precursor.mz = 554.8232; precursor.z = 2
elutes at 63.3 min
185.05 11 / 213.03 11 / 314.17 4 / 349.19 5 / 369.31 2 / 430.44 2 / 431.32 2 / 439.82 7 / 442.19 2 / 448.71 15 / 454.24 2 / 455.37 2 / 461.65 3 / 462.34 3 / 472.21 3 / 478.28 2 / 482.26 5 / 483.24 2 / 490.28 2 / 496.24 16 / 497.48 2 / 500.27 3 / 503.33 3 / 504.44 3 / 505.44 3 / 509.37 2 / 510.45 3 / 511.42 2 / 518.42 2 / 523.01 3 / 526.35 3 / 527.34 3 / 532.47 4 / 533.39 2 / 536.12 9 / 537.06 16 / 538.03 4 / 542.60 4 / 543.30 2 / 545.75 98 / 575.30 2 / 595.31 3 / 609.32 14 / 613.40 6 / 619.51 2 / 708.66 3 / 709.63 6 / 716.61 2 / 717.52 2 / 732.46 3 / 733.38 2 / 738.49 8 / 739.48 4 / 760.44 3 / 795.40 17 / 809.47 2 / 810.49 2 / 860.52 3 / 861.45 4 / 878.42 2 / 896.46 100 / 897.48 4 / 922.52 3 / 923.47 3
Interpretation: VITWIFTTK (0.99)
Mods: none
Share of listed intensity explained: 69%
Source protein: Cell surface A33 antigen (GPA33, F1S253)
Taxon: Sus scrofa
Observed mass: 1107.632 Da
Order not fixed by the main ion series: V1-I2, T8-K9
Marked peaks: 185.05 (a2) | 213.03 (b2) | 314.17 (b3) | 349.19 (y3) | 448.71 (y7²⁺) | 478.28 (y4-H2O) | 482.26 (b4-H2O) | 496.24 (y4) | 500.27 (b4) | 545.75 (precursor-H2O²⁺) | 595.31 (b5-H2O) | 609.32 (y5) | 613.40 (b5) | 760.44 (b6) | 795.40 (y6) | 861.45 (b7) | 878.42 (y7-H2O) | 896.46 (y7) | 897.48 (y7 isotope)

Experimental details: The proteins were cleaved with trypsin. Instrument: LTQ Orbitrap Velos; fragmentation: CID. Expect fragment mass errors of up to 0.5 m/z.